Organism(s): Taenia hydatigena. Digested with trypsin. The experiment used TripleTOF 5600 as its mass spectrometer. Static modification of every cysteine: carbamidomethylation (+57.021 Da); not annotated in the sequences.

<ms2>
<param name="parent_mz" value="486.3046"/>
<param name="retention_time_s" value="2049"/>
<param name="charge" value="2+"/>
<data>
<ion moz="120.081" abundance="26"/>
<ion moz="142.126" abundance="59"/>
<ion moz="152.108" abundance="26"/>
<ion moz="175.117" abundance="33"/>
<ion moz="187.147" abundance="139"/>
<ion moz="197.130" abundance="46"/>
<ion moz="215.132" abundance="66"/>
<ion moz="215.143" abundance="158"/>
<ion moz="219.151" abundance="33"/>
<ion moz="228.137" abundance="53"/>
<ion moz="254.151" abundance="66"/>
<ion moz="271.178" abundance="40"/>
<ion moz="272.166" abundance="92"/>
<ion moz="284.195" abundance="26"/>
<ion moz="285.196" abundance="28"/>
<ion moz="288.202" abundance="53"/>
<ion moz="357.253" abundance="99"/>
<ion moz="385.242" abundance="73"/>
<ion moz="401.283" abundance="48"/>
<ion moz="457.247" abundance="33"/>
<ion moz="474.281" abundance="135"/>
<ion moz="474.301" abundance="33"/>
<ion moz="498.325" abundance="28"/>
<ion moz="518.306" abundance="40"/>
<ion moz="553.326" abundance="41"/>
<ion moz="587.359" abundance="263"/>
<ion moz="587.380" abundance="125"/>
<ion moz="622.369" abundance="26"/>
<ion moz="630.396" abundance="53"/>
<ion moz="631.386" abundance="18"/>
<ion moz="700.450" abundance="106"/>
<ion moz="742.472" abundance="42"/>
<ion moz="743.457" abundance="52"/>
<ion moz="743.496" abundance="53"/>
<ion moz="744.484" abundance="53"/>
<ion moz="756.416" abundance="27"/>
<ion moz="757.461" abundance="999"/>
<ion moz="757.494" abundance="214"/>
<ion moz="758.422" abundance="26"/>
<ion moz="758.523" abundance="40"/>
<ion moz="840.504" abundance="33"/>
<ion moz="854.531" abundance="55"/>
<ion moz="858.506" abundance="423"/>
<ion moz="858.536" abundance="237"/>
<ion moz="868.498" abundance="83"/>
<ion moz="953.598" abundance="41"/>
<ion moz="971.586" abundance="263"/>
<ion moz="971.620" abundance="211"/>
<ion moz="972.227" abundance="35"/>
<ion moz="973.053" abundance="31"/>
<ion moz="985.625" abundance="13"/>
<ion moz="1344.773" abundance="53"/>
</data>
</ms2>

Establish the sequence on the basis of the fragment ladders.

The precursor ion at m/z 486.3046 carries charge 2+, so its neutral mass is 970.595 Da.

y ladder, read from the C-terminal end, beginning with water plus a proton (19.018):
y1 175.117: +156.099 = R
y2 288.202: +113.085 = L/I
y3 474.281: +186.079 = W
y4 587.359: +113.078 = L/I
y5 700.450: +113.091 = L/I
y6 757.461: +57.011 = G
y7 858.506: +101.045 = T
Gap from the last y ion to MH+: 113.10 = L/I

b series read N-terminus first; origin at a proton (1.007):
b2 215.143: +214.136 = a gap that may be L/I + T (this step gives no order)
b4 385.242: +170.099 = a gap that may be A + V, or G + L/I (this step gives no order)
b5 498.325: +113.083 = L/I
Last b -> MH+ - H2O (whole peptide): 455.27 = a gap, not read here

The matching sequence is ITGLLWIR, which has a calculated mass of 970.596 Da. Caveat: nothing in these steps tells L from I.

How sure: confident, 99%
Annotation: 757.46 y6; 858.51 y7; 587.36 y4; 215.14 b2; 187.15 a2; 474.28 y3; 700.45 y5; 385.24 b4; 254.15 b3-H2O; 288.20 y2; 197.13 b2-H2O; 271.18 y2-NH3; 175.12 y1; 457.25 y3-NH3; 840.50 y7-H2O; 498.33 b5; 284.20 int GLL